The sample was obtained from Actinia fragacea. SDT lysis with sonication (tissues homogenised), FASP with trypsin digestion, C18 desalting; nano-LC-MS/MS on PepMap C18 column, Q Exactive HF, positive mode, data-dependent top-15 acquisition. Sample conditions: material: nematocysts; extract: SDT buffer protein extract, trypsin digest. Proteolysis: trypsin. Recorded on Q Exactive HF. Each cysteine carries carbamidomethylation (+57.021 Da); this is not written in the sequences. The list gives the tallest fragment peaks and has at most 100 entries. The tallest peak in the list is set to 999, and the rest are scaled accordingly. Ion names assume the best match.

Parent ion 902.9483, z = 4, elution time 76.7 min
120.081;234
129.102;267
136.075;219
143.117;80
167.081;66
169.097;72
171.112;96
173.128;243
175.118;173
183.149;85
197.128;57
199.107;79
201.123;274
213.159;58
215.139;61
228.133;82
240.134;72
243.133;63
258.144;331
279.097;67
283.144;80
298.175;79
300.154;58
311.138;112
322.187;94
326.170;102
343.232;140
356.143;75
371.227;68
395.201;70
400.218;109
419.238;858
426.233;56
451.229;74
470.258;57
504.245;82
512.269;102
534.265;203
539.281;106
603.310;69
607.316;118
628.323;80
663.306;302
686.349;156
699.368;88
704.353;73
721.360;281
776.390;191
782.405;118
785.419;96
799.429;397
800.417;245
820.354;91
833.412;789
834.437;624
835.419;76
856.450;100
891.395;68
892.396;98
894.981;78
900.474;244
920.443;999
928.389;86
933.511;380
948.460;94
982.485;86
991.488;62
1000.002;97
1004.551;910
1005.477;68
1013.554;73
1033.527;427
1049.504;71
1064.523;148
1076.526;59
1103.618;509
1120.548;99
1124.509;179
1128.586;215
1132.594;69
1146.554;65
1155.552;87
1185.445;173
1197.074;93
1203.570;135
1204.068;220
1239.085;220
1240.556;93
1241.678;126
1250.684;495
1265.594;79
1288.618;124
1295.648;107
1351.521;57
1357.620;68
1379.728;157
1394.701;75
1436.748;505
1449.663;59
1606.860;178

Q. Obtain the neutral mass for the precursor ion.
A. A neutral mass of 3607.764 Da follows from (m/z − 1.00728) × 4.

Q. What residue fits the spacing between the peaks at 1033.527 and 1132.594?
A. Observed difference: 99.067. Matching residue: valine (V). Residue mass: 99.068.

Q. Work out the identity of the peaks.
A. 175.12 y1 +R, 322.19 y2 +F, 419.24 y3 +P, 534.27 y4 +D, 663.31 y5 +E, 776.39 y6 +I, 833.41 y7 +G, 920.44 y8 +S, 1033.53 y9 +I, 1132.59 y10 +V, 628.32 b6, 699.37 b7 +A, 800.42 b8 +T, 1155.55 b11 +PEE, 1357.62 b13 +MA, 1000.00 b19++, 1064.52 b20++ +E, 1203.57 b22++ +YD, 1239.09 b23++ +A, 1288.62 b24++ +V, 982.49 y17-NH3++, 782.41 b8-H2O, 991.49 b19-NH3++, 240.13 int(ISG-H2O), 258.14 int(ISG), 298.18 int(PSI), 300.15 int(GLE), 356.14 int(PEE), 371.23 int(LEK), 400.22 int(SKPS), 470.26 int(PSIAT), 120.08 imm. F, 136.08 imm. Y, 1204.07 b22++ iso1

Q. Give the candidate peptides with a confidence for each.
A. DSKPSIATPEEMATGLEKLEYDAVISGIEDPFR (99%)
Another precursor seems to contribute: QVFEDGSCFDPSVLDITPEDLLGR, 3+, precursor 903.76. Ions: 228.13 b2, 504.25 b4, 799.43 y7, 900.47 y8, 1013.55 y9, 1128.59 y10, 1185.45 b10